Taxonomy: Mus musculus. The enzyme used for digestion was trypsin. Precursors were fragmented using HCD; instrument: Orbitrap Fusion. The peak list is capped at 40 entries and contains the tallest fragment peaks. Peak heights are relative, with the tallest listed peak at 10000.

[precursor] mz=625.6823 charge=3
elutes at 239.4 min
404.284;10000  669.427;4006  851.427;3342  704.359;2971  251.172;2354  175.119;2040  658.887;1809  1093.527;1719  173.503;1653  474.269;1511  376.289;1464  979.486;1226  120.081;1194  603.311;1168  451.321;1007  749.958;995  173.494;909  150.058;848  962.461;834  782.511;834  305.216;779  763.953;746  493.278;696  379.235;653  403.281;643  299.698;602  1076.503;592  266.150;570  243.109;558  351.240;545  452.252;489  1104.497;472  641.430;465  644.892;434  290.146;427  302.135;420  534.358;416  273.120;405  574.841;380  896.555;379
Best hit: (tmtpro)-VPPAINQFTQ(deam)ALDR
Chance of being right: 0.99
Other contenders: nothing close
Calculated monoisotopic mass: 1874.0223 Da
Bonds covered: 10 of 13
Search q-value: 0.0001
Order not fixed by the main ion series: P2-A4, A11-L12
Ions assigned:
- y1, 175.119
- y2, 290.146
- y4, 474.269
- y5, 603.311
- y6, 704.359
- y7, 851.427
- y8, 979.486
- y9, 1093.527
- b1, 404.284
- b4, 669.427
- b5, 782.511
- b6, 896.555
- y2-NH3, 273.120
- y8-NH3, 962.461
- y9-NH3, 1076.503
- a1, 376.289
- a4, 641.430
- int. NQ, 243.109
- int. PPA, 266.150
- int. TQ(deam)A, 302.135
- int. PPAI, 379.235
- int. PPAIN, 493.278
- imm(F), 120.081
- whole tag, 305.216